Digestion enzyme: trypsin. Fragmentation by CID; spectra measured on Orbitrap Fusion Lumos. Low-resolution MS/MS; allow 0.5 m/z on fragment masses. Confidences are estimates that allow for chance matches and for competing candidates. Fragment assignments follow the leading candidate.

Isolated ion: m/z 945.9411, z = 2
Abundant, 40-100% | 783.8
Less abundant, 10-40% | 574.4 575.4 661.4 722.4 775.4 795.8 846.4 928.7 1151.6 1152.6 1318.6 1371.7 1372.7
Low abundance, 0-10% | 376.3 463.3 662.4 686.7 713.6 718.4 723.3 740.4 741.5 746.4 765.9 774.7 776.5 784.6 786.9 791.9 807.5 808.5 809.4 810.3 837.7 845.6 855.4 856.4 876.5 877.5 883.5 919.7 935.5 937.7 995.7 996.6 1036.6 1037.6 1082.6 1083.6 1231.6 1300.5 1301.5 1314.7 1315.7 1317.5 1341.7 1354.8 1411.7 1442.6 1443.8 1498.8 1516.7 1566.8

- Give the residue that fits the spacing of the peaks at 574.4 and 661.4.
  Gap: 87.0 | Match: serine (S) | Residue mass: 87.0

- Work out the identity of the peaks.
  574.4 = y3, 775.4 = y5, 1151.6 = y8, 722.4 = b7-H2O, 661.4 = y4, 1371.7 = y10, 575.4 = y3 iso1, 795.8 = y12^2+, 846.4 = y13^2+, 723.3 = b7-H2O iso1, 662.4 = y4 iso1, 376.3 = y1, 1036.6 = y7, 1300.5 = b12-NH3, 876.5 = y6, 1314.7 = y9, 1317.5 = b12, 855.4 = b8, 776.5 = y5 iso1, 740.4 = b7, 1301.5 = b12-NH3 iso1, 1498.8 = b14-NH3, 741.5 = b7 iso1

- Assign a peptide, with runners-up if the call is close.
  AETFAGYDC(+57.02)TNSPTK(+229.16)
P(correct): 99%